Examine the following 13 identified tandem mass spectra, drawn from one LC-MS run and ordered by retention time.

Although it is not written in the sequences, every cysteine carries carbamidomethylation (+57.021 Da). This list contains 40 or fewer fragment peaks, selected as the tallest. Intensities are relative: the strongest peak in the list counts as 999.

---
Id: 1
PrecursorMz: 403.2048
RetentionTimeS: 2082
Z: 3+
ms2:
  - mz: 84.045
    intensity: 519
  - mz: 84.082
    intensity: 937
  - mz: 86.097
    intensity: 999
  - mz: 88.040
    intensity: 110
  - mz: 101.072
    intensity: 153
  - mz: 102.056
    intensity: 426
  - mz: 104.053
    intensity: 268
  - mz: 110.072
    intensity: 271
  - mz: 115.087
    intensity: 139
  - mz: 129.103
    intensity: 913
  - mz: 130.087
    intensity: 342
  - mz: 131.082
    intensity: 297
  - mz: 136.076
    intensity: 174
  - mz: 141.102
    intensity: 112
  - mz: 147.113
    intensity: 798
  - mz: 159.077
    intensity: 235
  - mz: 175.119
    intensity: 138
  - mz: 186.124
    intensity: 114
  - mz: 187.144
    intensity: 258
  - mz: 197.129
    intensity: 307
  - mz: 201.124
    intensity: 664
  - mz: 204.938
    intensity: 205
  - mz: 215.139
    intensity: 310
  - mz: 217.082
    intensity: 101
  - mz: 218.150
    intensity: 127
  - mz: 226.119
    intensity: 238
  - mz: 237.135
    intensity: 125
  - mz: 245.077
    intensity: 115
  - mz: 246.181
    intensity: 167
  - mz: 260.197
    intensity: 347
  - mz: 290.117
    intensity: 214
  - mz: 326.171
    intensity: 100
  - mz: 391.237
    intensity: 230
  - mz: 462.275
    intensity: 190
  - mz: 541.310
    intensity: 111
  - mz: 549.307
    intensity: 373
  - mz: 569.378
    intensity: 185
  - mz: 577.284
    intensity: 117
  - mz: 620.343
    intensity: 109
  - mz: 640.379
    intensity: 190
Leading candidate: GKDEASASAMLK, 0.99
Calculated monoisotopic mass: 1206.5914 Da
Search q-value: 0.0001
Ions assigned: 84.05 [Imm-E-18] | 84.08 [Imm-K-17] | 86.10 [Imm-L/I] | 88.04 [Imm-D] | 102.06 [Imm-E] | 104.05 [Imm-M] | 129.10 [y1-18] | 130.09 [y1-17] | 147.11 [y1] | 186.12 [b2] | 260.20 [y2] | 290.12 [internal SAM] | 391.24 [y3] | 462.28 [y4] | 549.31 [y5] | 620.34 [y6]

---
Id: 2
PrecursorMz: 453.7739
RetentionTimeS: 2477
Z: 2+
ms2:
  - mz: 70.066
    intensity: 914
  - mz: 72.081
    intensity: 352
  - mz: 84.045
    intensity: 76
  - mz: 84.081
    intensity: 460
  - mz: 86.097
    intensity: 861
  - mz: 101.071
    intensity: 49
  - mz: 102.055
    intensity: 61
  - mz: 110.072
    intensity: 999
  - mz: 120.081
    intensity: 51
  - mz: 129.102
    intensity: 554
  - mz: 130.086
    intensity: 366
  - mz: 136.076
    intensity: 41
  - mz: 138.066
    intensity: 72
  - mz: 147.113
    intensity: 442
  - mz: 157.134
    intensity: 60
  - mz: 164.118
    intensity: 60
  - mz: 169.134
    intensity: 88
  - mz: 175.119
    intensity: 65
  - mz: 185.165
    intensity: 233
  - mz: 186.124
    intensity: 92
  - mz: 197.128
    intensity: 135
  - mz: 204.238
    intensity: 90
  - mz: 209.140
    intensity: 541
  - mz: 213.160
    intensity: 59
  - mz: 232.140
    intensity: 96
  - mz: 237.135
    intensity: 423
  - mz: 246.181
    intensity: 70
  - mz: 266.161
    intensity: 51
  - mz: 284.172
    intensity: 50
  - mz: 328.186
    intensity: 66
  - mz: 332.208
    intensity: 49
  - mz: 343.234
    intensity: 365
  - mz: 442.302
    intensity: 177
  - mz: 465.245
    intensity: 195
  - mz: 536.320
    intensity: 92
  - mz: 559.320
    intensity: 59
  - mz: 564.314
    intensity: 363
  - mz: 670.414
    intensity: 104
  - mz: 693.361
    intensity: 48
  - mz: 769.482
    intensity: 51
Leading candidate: HVLDVPVK, 0.99
Calculated monoisotopic mass: 905.5335 Da
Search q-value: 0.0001
Ions assigned: 70.07 [Imm-P] | 72.08 [Imm-V] | 84.08 [Imm-K-17] | 86.10 [Imm-L/I] | 110.07 [Imm-H] | 129.10 [y1-18] | 130.09 [y1-17] | 147.11 [y1] | 169.13 [internal VP-28] | 185.17 [internal VL-28] | 197.13 [internal VP] | 209.14 [a2] | 213.16 [internal VL] | 237.14 [b2] | 246.18 [y2] | 328.19 [internal VLD] | 332.21 [b3-18] | 343.23 [y3] | 442.30 [y4] | 465.25 [b4] | 536.32 [a5] | 564.31 [b5] | 670.41 [y6] | 769.48 [y7]

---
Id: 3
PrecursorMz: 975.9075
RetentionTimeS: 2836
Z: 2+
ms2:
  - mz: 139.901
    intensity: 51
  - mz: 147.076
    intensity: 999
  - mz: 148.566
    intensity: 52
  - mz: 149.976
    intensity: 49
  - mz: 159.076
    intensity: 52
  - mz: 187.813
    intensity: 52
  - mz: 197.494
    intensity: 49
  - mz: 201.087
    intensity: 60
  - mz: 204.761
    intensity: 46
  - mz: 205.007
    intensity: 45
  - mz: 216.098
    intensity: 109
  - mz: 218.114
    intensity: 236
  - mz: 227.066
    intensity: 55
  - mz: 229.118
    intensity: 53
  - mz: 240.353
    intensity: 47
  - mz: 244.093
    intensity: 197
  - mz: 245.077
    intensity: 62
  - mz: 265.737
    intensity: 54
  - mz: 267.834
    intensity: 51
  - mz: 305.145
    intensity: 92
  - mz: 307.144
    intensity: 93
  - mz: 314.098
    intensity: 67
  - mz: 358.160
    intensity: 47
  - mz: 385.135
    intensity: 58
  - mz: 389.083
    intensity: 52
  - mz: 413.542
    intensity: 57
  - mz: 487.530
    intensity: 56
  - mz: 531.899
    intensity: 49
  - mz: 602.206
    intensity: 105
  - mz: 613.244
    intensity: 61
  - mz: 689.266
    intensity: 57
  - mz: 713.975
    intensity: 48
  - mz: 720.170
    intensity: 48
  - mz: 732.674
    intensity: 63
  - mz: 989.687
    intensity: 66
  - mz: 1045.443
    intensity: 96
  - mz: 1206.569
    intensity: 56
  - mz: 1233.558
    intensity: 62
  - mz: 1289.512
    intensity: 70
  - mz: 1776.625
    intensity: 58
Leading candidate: NEDNEDTKVEDIEDSAQ, 0.90
Calculated monoisotopic mass: 1949.7974 Da
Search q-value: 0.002
Ions assigned: 147.08 [y1] | 159.08 [internal SA] | 201.09 [y2-17] | 216.10 [a2] | 218.11 [y2] | 227.07 [b2-17] | 229.12 [internal VE] | 244.09 [b2] | 245.08 [internal ED] | 305.15 [y3] | 358.16 [internal EDI] | 602.21 [b5] | 1045.44 [b9] | 1289.51 [b11]

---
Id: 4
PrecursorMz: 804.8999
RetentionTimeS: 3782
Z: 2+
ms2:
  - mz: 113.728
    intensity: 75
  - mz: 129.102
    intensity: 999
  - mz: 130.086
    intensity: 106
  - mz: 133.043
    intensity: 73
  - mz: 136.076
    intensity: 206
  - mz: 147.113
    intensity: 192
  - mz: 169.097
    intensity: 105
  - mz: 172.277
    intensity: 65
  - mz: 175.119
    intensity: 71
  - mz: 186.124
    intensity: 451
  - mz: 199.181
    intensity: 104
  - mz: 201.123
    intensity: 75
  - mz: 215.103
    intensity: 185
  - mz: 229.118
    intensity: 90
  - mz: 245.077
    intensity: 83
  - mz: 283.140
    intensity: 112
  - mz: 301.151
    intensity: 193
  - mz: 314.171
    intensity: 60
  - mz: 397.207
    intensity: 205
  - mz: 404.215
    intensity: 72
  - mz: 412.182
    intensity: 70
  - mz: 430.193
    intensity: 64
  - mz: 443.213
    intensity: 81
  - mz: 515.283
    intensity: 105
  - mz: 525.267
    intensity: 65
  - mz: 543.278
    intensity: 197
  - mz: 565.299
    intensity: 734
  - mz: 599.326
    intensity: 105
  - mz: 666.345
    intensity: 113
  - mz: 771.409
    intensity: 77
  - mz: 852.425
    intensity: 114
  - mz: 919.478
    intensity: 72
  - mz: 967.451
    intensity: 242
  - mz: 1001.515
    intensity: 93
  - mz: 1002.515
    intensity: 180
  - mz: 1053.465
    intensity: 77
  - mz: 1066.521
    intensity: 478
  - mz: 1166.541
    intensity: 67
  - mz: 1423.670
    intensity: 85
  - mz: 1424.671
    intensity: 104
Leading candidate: GKDEIVDWTPASYK, 0.99
Calculated monoisotopic mass: 1607.7831 Da
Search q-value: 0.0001
Ions assigned: 129.10 [y1-18] | 130.09 [y1-17] | 136.08 [Imm-Y] | 147.11 [y1] | 169.10 [b2-17] | 186.12 [b2] | 215.10 [internal VD] | 245.08 [internal DE] | 283.14 [b3-18] | 301.15 [b3] | 397.21 [y3] | 412.18 [b4-18] | 430.19 [b4] | 515.28 [a5] | 525.27 [b5-18] | 543.28 [b5] | 565.30 [y5] | 666.35 [y6] | 852.43 [y7] | 967.45 [y8] | 1066.52 [y9] | 1423.67 [y12] | 1424.67 [y12 isotope]

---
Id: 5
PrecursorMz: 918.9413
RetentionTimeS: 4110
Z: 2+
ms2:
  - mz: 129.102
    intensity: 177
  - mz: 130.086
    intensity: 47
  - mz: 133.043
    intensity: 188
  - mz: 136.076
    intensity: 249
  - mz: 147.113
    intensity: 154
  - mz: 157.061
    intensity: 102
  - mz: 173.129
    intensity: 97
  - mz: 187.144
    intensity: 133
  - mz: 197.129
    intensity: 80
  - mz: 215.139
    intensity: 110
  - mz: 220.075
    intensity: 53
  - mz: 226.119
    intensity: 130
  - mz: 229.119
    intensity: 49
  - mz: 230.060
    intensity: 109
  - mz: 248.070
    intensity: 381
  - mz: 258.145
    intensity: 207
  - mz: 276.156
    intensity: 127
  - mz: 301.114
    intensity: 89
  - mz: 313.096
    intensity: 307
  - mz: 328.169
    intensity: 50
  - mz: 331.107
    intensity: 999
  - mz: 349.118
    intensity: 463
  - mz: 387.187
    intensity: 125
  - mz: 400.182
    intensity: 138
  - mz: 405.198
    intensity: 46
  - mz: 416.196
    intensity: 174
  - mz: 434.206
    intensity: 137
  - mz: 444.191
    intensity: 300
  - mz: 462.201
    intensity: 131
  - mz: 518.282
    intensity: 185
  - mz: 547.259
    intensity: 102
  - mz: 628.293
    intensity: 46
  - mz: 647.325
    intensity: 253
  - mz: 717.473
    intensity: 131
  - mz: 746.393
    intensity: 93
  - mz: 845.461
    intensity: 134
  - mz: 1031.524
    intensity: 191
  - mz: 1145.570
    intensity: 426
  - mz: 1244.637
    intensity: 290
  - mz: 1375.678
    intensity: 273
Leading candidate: CSTIMVNGEVVELEEK, 0.99
Calculated monoisotopic mass: 1835.8645 Da
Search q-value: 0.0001
Ions assigned: 129.10 [y1-18] | 130.09 [y1-17] | 133.04 [a1] | 147.11 [y1] | 187.14 [internal TI-28] | 197.13 [internal TI-18] | 215.14 [internal TI] | 220.08 [a2] | 229.12 [internal EV] | 230.06 [b2-18] | 248.07 [b2] | 258.15 [y2-18] | 276.16 [y2] | 301.11 [internal NGE] | 331.11 [b3-18] | 349.12 [b3] | 387.19 [y3-18] | 400.18 [internal VNGE] | 405.20 [y3] | 434.21 [a4] | 444.19 [b4-18] | 462.20 [b4] | 518.28 [y4] | 647.33 [y5] | 746.39 [y6] | 845.46 [y7] | 1031.52 [y9] | 1145.57 [y10] | 1244.64 [y11] | 1375.68 [y12]

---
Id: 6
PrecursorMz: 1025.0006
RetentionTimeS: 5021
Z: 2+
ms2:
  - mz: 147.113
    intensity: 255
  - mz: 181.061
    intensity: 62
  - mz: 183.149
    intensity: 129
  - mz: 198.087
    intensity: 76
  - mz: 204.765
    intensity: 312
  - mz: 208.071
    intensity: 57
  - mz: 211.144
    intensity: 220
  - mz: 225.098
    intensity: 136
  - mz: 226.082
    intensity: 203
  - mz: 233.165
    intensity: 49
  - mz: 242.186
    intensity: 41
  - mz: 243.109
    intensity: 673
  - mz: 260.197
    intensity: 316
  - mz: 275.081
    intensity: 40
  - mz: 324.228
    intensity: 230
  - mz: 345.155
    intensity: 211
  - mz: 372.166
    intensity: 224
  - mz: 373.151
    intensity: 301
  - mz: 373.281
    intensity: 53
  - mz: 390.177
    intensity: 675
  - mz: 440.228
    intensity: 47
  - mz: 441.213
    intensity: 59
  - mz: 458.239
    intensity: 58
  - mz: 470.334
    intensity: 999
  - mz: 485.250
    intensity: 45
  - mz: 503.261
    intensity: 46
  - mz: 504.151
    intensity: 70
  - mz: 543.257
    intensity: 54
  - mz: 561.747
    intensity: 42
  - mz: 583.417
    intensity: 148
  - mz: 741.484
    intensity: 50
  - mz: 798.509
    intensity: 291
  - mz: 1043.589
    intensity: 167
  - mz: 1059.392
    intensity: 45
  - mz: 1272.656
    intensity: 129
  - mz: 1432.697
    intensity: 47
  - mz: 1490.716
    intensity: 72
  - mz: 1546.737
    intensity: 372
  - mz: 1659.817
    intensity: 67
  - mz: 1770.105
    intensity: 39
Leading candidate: QNFIGGCNDGGMGGTLPLLK, 0.99
Calculated monoisotopic mass: 2047.9819 Da
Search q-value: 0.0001
Ions assigned: 147.11 [y1] | 183.15 [internal LP-28] | 211.14 [internal LP] | 225.10 [b2-18] | 226.08 [b2-17] | 242.19 [y2-18] | 243.11 [b2] | 260.20 [y2] | 275.08 [internal CN] | 324.23 [internal LPL] | 372.17 [b3-18] | 373.15 [b3-17] | 373.28 [y3] | 390.18 [b3] | 470.33 [y4] | 485.25 [b4-18] | 503.26 [b4] | 543.26 [b5-17] | 583.42 [y5] | 741.48 [y7] | 798.51 [y8] | 1043.59 [y11] | 1272.66 [y13] | 1432.70 [y14] | 1546.74 [y16] | 1659.82 [y17]

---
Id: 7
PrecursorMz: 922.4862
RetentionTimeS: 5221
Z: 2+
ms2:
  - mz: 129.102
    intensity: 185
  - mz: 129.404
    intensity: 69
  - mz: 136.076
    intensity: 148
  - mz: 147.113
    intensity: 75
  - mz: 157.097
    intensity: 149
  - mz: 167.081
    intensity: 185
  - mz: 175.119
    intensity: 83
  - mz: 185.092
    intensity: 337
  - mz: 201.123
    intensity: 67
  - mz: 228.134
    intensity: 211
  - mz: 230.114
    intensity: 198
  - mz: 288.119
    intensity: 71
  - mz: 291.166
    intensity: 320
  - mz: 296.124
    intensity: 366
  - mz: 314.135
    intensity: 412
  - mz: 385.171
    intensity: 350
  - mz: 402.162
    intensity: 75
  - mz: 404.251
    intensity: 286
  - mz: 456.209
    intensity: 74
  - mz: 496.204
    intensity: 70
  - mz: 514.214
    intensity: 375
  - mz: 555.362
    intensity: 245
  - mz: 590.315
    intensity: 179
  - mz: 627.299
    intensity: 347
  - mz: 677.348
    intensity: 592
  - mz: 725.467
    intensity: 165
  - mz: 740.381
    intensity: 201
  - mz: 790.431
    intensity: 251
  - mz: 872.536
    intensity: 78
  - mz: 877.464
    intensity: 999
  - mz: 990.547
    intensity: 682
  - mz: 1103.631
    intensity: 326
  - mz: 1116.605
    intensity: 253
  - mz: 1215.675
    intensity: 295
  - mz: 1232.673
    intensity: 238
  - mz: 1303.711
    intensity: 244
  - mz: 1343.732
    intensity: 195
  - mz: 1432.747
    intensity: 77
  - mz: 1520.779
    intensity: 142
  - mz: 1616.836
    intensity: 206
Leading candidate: AGVPSEAELLSLSGELGSK, 0.99
Calculated monoisotopic mass: 1842.9575 Da
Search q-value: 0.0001
Ions assigned: 129.10 [y1-18] | 147.11 [y1] | 157.10 [internal GV] | 167.08 [internal PS-18] | 185.09 [internal PS] | 201.12 [internal LS] | 228.13 [b3] | 288.12 [internal SEA] | 291.17 [y3] | 296.12 [internal PSE-18] | 314.14 [internal PSE] | 385.17 [internal PSEA] | 404.25 [y4] | 514.21 [internal PSEAE] | 590.32 [y6] | 627.30 [internal PSEAEL] | 677.35 [y7] | 790.43 [y8] | 877.46 [y9] | 990.55 [y10] | 1103.63 [y11] | 1232.67 [y12] | 1303.71 [y13] | 1432.75 [y14] | 1616.84 [y16]

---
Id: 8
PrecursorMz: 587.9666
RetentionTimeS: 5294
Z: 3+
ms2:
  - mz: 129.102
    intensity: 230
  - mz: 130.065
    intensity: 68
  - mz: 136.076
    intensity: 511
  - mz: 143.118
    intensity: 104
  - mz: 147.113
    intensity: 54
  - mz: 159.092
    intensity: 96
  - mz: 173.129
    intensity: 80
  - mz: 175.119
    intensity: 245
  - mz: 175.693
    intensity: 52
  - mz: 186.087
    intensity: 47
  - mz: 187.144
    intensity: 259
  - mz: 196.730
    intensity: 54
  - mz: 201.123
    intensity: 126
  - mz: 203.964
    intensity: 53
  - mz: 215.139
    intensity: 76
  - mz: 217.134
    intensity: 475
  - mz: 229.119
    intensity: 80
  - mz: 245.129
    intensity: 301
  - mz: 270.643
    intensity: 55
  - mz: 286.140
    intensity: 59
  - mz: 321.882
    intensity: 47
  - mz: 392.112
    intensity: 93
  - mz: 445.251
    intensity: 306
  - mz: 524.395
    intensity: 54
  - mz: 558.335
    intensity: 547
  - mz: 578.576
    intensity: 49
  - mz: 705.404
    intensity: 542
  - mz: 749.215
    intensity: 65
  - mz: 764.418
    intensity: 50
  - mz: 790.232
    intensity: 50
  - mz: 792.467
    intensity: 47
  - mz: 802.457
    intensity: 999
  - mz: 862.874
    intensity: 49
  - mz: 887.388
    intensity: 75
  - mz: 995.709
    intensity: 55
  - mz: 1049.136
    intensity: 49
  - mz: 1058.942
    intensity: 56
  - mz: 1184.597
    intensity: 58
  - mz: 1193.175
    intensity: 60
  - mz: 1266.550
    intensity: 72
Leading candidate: AVDM(ox)ELDAVPFLGNVR, 0.90
Calculated monoisotopic mass: 1760.8767 Da
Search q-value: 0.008
Ions assigned: 143.12 [a2] | 175.12 [y1] | 201.12 [internal LD-28] | 217.13 [internal PF-28] | 229.12 [internal LD] | 245.13 [internal PF] | 286.14 [b3] | 392.11 [internal DM(ox)E] | 445.25 [y4] | 558.34 [y5] | 705.40 [y6] | 802.46 [y7]

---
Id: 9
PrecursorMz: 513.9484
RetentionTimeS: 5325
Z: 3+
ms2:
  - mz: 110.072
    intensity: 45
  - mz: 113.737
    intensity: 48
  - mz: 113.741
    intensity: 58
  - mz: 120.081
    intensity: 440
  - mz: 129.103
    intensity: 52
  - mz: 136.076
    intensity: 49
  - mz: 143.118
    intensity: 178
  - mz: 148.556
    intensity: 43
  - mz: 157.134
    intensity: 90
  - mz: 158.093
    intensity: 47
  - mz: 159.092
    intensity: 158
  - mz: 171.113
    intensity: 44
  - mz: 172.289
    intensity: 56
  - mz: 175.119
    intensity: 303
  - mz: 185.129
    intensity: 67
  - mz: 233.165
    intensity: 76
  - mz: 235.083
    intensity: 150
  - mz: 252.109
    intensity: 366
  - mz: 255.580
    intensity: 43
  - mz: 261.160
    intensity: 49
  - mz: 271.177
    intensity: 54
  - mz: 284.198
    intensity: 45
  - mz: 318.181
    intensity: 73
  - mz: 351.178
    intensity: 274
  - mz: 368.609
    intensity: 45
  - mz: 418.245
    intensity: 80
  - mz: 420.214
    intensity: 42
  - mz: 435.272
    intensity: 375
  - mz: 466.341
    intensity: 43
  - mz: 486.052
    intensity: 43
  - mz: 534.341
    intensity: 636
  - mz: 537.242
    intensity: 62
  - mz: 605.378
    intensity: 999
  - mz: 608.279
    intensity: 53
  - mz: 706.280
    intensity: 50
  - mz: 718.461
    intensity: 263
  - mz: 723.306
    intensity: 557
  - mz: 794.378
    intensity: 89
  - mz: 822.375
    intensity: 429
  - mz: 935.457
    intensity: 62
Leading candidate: NHVGEADVLAVFLR, 0.99
Calculated monoisotopic mass: 1538.8205 Da
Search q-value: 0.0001
Ions assigned: 110.07 [Imm-H] | 120.08 [Imm-F] | 143.12 [internal AV-28] | 157.13 [internal LA-28] | 158.09 [y1-17] | 171.11 [internal AV] | 175.12 [y1] | 185.13 [internal LA] | 233.17 [internal FL-28] | 235.08 [b2-17] | 252.11 [b2] | 261.16 [internal FL] | 271.18 [y2-17] | 284.20 [internal VLA] | 318.18 [internal AVF] | 351.18 [b3] | 418.25 [y3-17] | 435.27 [y3] | 534.34 [y4] | 537.24 [b5] | 605.38 [y5] | 608.28 [b6] | 706.28 [b7-17] | 718.46 [y6] | 723.31 [b7] | 794.38 [a8] | 822.38 [b8] | 935.46 [b9]

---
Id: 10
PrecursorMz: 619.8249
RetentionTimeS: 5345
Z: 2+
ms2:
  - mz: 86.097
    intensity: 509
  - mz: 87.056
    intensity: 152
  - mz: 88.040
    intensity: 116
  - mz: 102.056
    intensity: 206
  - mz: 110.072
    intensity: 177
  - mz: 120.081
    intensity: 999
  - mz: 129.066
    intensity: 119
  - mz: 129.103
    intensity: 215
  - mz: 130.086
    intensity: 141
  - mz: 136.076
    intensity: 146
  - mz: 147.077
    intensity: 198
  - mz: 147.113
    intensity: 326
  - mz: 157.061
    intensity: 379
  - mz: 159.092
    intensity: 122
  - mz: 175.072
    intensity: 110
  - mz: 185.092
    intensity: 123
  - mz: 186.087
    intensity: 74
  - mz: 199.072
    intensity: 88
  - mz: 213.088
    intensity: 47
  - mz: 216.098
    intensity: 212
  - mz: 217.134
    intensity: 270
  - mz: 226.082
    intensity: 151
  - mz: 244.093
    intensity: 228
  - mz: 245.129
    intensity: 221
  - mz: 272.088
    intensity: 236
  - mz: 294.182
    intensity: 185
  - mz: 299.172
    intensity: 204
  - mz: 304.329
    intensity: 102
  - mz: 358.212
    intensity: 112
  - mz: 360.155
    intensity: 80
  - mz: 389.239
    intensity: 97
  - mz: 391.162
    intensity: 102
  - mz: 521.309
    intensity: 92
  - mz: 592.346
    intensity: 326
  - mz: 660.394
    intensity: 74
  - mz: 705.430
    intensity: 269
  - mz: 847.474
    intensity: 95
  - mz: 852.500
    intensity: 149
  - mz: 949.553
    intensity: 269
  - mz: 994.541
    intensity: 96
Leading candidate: SSDPFIANLFK, 0.99
Calculated monoisotopic mass: 1237.6343 Da
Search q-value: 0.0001
Ions assigned: 86.10 [Imm-L/I] | 87.06 [Imm-N] | 88.04 [Imm-D] | 120.08 [Imm-F] | 129.10 [y1-18] | 130.09 [y1-17] | 147.08 [a2] | 147.11 [y1] | 157.06 [b2-18] | 175.07 [b2] | 185.09 [internal DP-28] | 186.09 [internal AN] | 213.09 [internal DP] | 217.13 [internal PF-28] | 245.13 [internal PF] | 272.09 [b3-18] | 294.18 [y2] | 299.17 [internal IAN] | 358.21 [internal PFI] | 360.16 [internal DPF] | 521.31 [y4] | 592.35 [y5] | 705.43 [y6] | 852.50 [y7] | 949.55 [y8]

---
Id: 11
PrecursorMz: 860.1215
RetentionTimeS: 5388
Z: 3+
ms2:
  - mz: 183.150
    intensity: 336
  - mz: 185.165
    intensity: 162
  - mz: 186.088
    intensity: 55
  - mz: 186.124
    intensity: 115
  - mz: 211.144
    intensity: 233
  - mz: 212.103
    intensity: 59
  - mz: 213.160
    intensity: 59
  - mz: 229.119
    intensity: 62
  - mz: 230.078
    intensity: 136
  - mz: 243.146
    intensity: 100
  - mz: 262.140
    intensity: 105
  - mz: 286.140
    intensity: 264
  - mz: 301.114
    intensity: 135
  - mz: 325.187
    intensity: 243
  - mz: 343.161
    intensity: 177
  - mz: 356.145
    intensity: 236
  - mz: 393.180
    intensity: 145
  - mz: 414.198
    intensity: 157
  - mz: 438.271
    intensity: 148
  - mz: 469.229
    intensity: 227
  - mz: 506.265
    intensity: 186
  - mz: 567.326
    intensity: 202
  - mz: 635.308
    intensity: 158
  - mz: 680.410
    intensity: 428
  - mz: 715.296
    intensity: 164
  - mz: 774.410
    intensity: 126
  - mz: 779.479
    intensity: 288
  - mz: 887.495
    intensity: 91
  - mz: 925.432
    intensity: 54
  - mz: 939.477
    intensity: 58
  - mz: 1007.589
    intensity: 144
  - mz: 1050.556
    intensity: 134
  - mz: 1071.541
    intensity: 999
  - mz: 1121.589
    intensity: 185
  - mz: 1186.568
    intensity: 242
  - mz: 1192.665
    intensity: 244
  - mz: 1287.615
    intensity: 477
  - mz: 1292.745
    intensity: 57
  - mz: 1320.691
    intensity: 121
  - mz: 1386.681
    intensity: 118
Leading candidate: GGKPNLIVLDNAVTDPLPEELMDK, 0.99
Calculated monoisotopic mass: 2577.3360 Da
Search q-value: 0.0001
Ions assigned: 183.15 [internal PL-28] | 185.17 [internal IV-28] | 186.09 [internal NA] | 186.12 [internal GK] | 211.14 [internal PL] | 212.10 [internal PN] | 213.16 [internal IV] | 229.12 [internal LD] | 230.08 [internal DN] | 243.15 [b3] | 262.14 [y2] | 301.11 [internal DNA] | 325.19 [internal PNL] | 343.16 [internal LDN] | 356.15 [internal PEE] | 393.18 [y3] | 414.20 [internal LDNA] | 438.27 [b9-17(2+)] | 469.23 [internal LPEE] | 506.27 [y4] | 567.33 [b6] | 635.31 [y5] | 680.41 [b7] | 715.30 [internal PEELMD] | 779.48 [b8] | 1007.59 [b10] | 1071.54 [y9] | 1186.57 [y10] | 1192.67 [b12] | 1287.62 [y11] | 1386.68 [y12]

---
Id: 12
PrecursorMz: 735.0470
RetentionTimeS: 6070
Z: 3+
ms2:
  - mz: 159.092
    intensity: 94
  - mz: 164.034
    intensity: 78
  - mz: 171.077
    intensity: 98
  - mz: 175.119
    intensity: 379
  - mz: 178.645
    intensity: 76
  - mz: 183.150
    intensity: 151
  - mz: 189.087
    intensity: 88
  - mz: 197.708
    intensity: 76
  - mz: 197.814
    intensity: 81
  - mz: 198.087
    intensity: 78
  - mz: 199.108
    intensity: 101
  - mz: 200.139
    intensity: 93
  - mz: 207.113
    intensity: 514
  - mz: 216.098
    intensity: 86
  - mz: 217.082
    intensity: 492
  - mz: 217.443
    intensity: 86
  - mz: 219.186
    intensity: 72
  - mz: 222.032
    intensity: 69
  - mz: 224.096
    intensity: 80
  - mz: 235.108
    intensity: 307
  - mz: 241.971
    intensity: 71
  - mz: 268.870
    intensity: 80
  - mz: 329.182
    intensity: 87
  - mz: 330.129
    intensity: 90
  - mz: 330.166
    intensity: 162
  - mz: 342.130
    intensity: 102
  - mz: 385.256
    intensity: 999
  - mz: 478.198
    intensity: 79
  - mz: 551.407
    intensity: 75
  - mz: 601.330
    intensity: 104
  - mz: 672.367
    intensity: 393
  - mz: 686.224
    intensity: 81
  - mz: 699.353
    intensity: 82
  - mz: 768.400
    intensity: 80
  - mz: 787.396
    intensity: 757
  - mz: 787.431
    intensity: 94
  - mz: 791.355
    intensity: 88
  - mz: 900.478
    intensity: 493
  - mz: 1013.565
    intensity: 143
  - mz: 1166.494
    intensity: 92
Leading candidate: AYEEANLIATNLLDATDPIR, 0.90
Calculated monoisotopic mass: 2202.1168 Da
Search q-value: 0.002
Ions assigned: 175.12 [y1] | 189.09 [internal TD-28] | 198.09 [internal TN-18] | 207.11 [a2] | 216.10 [internal TN] | 217.08 [internal TD] | 235.11 [b2] | 329.18 [internal TNL] | 330.13 [internal EEA] | 385.26 [y3] | 601.33 [y5] | 672.37 [y6] | 787.40 [y7] | 791.36 [b7] | 900.48 [y8] | 1013.57 [y9]

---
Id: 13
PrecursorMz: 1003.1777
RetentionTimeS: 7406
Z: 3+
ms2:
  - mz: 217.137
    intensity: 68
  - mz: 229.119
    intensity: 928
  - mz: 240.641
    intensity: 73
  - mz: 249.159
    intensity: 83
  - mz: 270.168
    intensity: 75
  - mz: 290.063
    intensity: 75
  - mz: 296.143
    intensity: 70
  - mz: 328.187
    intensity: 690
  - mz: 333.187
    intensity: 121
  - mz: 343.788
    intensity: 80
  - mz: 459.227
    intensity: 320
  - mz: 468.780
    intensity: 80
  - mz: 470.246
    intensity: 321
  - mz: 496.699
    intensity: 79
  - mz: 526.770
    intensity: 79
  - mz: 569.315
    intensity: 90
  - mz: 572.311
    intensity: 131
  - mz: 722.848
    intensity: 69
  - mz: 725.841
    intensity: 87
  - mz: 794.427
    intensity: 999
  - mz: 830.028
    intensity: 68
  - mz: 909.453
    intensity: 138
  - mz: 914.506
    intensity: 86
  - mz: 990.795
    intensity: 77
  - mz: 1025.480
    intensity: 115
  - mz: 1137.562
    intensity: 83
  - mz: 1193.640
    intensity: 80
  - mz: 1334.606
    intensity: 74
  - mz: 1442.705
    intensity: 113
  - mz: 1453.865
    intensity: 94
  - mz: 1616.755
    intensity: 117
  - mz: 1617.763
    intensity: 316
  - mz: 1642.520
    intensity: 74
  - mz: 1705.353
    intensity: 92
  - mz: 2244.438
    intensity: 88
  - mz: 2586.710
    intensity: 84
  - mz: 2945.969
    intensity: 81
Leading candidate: DLVMLLYETSLLSSGFTLDDPQVHASR, 0.90
Calculated monoisotopic mass: 3006.5008 Da
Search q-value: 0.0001
Ions assigned: 229.12 [b2] | 328.19 [b3] | 333.19 [y3] | 459.23 [b4] | 470.25 [y4] | 569.32 [y5] | 572.31 [b5] | 794.43 [y7] | 909.45 [y8] | 1137.56 [y10] | 1442.71 [y13] | 1616.76 [y15]

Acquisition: The peptides come from proteins digested with trypsin. Acquired on Q Exactive.